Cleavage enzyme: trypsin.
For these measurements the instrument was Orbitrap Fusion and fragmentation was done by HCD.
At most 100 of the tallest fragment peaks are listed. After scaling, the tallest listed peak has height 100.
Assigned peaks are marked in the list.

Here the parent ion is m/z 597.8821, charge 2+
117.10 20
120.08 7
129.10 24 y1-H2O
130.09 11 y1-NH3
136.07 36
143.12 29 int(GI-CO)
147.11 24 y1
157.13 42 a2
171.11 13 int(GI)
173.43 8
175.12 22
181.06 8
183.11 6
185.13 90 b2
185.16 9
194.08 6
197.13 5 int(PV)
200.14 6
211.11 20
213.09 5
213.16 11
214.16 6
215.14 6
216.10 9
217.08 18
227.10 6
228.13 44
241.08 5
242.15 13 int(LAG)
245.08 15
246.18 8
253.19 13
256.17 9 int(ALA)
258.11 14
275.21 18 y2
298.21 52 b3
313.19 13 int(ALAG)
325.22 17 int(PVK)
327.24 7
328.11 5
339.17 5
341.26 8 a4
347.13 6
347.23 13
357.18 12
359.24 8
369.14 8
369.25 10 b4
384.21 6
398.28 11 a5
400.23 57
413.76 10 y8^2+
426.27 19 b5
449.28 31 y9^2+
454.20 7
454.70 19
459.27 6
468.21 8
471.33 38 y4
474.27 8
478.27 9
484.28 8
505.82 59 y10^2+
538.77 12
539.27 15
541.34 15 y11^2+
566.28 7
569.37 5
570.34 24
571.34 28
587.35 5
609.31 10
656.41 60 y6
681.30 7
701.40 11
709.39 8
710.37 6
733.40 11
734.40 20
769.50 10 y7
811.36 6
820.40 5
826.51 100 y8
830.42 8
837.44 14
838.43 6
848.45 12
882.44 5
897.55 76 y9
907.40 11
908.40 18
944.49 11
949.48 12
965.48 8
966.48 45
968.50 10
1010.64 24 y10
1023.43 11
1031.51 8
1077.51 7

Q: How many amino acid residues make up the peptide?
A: It contains 12 residues.

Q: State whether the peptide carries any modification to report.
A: No modifications to list.

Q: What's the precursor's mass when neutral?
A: It comes to 1193.750 Da, via (m/z − 1.00728) × 2.

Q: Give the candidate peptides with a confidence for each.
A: LALAGIGQPVKK
Reliability: high
Likely also present: VQEQVMMTVK/2 at m/z 596.81, with 228.13 [b2], 246.18 [y2], 347.23 [y3], 357.18 [b3], 478.27 [y4], 609.31 [y5], 965.48 [y8]